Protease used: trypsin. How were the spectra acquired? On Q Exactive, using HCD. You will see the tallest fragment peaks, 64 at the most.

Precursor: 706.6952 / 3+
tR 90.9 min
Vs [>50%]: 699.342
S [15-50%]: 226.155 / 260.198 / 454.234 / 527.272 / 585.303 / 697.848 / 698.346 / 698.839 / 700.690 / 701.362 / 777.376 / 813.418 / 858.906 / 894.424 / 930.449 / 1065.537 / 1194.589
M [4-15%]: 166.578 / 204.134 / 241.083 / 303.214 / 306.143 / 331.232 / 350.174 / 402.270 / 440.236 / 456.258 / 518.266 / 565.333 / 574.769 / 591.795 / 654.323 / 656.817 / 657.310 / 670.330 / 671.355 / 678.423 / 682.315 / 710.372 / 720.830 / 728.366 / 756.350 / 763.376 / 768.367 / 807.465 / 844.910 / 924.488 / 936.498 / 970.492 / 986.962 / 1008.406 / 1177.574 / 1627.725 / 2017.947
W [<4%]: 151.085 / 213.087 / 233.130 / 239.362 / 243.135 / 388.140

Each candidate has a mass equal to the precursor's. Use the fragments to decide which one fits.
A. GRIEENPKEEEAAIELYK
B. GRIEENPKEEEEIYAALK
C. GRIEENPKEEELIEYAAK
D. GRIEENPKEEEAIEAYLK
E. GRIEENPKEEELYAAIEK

Option B. Matched b and y ions by option: 12 for A, 21 for B, 12 for C, 13 for D and 12 for E.

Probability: 99%
Fragment ions:
m/z 226.155: internal PK
m/z 243.135: internal IE
m/z 260.198: y2
m/z 306.143: internal YAA
m/z 331.232: y3
m/z 350.174: b6^2
m/z 402.270: y4
m/z 454.234: b8-17^2
m/z 456.258: b4
m/z 518.266: b9-18^2
m/z 527.272: b9^2
m/z 565.333: y5
m/z 585.303: b5
m/z 591.795: b10^2
m/z 678.423: y6
m/z 682.315: b6-17
m/z 699.342: b6
m/z 700.690: prec-18^3
m/z 701.362: y12-18^2
m/z 710.372: y12^2
m/z 720.830: b12^2
m/z 768.367: b13-18^2
m/z 777.376: b13^2
m/z 807.465: y7
m/z 858.906: b14^2
m/z 894.424: b15^2
m/z 924.488: b8
m/z 936.498: y8
m/z 1065.537: y9
m/z 1177.574: y10-17
m/z 1194.589: y10